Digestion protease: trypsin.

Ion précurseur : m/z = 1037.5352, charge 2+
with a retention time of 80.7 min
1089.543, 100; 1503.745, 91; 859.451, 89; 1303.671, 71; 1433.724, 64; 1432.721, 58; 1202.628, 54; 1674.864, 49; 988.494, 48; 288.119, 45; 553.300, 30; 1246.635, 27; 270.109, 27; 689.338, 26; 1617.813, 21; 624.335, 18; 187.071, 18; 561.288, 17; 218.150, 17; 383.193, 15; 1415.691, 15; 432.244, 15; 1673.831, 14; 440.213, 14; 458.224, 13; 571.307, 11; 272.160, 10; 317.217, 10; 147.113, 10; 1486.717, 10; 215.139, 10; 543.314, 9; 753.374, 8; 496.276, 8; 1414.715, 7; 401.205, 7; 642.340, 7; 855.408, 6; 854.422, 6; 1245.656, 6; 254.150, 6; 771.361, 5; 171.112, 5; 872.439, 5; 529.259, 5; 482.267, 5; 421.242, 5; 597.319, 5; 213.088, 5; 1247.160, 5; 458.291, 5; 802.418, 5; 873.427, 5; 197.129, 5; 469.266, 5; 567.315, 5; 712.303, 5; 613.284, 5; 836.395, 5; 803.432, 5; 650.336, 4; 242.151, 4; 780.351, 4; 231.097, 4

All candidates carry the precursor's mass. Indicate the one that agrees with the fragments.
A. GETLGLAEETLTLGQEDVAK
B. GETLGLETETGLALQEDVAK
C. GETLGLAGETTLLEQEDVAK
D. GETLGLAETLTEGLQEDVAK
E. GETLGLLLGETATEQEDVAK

D

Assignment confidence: 99%
Annotation: {"147.113": "y1", "171.112": "internal LG", "187.071": "b2", "197.129": "internal TL-H2O", "213.088": "internal ET-H2O", "215.139": "internal TL", "218.150": "y2", "231.097": "internal ET", "242.151": "internal LQ", "254.150": "internal TLG-H2O", "270.109": "b3-H2O", "272.160": "internal TLG", "288.119": "b3", "317.217": "y3", "383.193": "b4-H2O", "401.205": "b4", "432.244": "y4", "440.213": "b5-H2O", "458.224": "b5", "543.314": "a6", "553.300": "b6-H2O", "561.288": "y5", "571.307": "b6", "624.335": "b7-H2O", "642.340": "b7", "689.338": "y6", "753.374": "b8-H2O", "802.418": "y7", "854.422": "b9-H2O", "859.451": "y8", "872.439": "b9", "988.494": "y9", "1089.543": "y10", "1202.628": "y11", "1303.671": "y12", "1414.715": "y13-H2O", "1415.691": "y13-NH3", "1432.721": "y13", "1433.724": "y13 iso1", "1486.717": "y14-NH3", "1503.745": "y14"}